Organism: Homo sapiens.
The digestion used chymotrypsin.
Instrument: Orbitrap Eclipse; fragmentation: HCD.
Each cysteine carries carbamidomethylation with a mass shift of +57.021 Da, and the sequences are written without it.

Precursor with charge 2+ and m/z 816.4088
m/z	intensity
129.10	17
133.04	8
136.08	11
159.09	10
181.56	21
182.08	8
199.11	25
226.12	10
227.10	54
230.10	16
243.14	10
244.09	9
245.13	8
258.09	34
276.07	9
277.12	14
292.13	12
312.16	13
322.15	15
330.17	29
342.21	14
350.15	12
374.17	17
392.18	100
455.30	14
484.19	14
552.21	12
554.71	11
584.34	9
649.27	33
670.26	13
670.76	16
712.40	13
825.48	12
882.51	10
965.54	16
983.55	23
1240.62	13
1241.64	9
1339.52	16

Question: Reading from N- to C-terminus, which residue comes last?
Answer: F, that is, phenylalanine.

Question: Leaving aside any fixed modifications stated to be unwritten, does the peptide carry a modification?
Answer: No modifications to list.

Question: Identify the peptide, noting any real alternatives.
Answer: NKVIEQLGTPCPEF
Match confidence: 0.99

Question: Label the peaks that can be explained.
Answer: 392.18 is y3+, 552.21 is y4+, 649.27 is y5+, 243.14 is b2+, 342.21 is b3+, 455.30 is b4+, 584.34 is b5+, 712.40 is b6+, 825.48 is b7+, 882.51 is b8+, 983.55 is b9+, 1240.62 is b11+, 277.12 is y2-H2O+, 374.17 is y3-H2O+, 226.12 is b2-NH3+, 965.54 is b9-H2O+, 199.11 is internal TP, 227.10 is internal PE, 230.10 is internal PC-CO, 258.09 is internal PC, 133.04 is imm(C(cam))